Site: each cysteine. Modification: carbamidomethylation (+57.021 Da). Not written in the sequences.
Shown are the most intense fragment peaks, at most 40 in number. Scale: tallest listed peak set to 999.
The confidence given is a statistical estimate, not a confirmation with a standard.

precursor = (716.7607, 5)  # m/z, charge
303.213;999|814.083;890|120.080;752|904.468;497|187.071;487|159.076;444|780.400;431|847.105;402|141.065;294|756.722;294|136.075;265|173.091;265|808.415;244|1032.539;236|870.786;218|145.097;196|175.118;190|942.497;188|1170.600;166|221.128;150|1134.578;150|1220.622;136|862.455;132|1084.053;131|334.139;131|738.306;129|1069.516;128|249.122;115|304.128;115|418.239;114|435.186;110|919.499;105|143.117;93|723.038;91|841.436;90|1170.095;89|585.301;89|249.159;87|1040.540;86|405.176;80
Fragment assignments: {"Imm-F": 120.080, "Imm-Y": 136.075, "internal TA-28": 145.097, "a2": 159.076, "internal TA": 173.091, "y1": 175.118, "b2": 187.071, "internal FT-28": 221.128, "internal FT": 249.122, "y2": 303.213, "b3": 334.139, "y3": 418.239, "b4": 435.186, "y10^2": 585.301, "y19^3": 723.038, "b7-18": 738.306, "y20^3": 756.722, "y21^3": 780.400, "y22^3": 814.083, "y23^3": 847.105, "y15^2": 862.455, "y24^3": 870.786, "y25^3": 904.468, "y9": 1032.539, "y18^2": 1040.540, "y19^2": 1084.053, "y20^2": 1134.578, "y21^2": 1170.095, "y21^2 13C": 1170.600, "y22^2": 1220.622}
Top hit: GEFTGTYITAVTATSNEIKESPLHGTQNTIN(+0.98)KR
Confidence: firm, 98%
Also possible: none in contention
Chemical formula: C154H247N43O55
Calculated monoisotopic mass: 3578.7853 Da
Error: -5.1 ppm
Cleavages seen: 17 of 32
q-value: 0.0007
Protein's organism: Gallus gallus
Stretches of unproven order: G1-E2, G5-I8, N16-I18, K19-L23, G25-I30

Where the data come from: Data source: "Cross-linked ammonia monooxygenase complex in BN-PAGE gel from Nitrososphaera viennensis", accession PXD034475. Organism: Nitrososphaera viennensis EN76. Conditions of this sample: strain: EN76; material: membrane protein complex (ammonia monooxygenase band); treatment: DSSO cross-linking; medium: freshwater medium with ammonium chloride and pyruvate, continuous culture; extract: DDM membrane extract, BN-PAGE band 7. Digestion enzyme: trypsin. Spectra were recorded on Q Exactive HF using HCD fragmentation.